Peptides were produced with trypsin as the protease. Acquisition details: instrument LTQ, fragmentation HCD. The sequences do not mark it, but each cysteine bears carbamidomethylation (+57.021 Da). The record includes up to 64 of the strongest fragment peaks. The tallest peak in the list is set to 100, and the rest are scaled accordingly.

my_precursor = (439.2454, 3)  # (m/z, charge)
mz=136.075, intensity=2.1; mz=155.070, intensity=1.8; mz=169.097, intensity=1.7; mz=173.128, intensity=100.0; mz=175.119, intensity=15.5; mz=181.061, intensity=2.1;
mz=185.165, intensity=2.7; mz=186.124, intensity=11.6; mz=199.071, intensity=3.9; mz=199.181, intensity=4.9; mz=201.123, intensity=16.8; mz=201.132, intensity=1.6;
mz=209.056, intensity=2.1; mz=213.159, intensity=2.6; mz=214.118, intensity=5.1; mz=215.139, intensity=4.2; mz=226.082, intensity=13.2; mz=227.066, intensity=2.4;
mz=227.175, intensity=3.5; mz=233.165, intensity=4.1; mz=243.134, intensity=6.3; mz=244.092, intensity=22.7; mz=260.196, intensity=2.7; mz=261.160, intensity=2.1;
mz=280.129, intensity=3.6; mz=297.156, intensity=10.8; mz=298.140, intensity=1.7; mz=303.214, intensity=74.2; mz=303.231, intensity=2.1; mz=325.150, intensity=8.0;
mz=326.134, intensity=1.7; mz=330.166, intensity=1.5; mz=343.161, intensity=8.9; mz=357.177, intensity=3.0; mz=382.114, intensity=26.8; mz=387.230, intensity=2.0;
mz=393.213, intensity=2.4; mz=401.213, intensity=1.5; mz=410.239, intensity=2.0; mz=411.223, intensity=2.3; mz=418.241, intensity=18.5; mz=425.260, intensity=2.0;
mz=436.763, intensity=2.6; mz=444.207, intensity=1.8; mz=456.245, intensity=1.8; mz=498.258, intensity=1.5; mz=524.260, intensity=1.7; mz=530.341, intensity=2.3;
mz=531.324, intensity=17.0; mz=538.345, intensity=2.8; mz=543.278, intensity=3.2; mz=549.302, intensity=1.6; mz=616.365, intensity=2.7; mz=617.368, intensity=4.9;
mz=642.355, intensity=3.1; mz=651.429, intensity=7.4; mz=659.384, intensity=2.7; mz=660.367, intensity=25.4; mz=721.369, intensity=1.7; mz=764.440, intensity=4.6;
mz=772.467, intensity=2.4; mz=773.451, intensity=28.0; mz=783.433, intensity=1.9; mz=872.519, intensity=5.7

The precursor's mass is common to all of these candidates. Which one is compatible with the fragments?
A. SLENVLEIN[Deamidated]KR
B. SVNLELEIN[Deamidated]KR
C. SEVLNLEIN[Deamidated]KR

Selected: A, SLENVLEIN[Deamidated]KR. Tally of matched b and y ions: 13 for A, 8 for B and 8 for C.

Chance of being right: 99%
Fragment ions: y1+ (175.119), y2+ (303.214), y3+ (418.241), y4+ (531.324), y5+ (660.367), y6+ (773.451), y6++ (387.230), y7+ (872.519), y7++ (436.763), b2+ (201.123), b3+ (330.166), b4+ (444.207), b5+ (543.278), y3-NH3+ (401.213), y5-H2O+ (642.355), y9-H2O++ (549.302), a2+ (173.128), internal-VL-CO (185.165), internal-NV-CO (186.124), internal-VL (213.159), internal-NV (214.118), internal-LE-CO (215.139), internal-EN-H2O (226.082), internal-LE (243.134), internal-EN (244.092), internal-ENV-H2O (325.150), internal-ENV (343.161), internal-LEN (357.177), internal-LENV (456.245)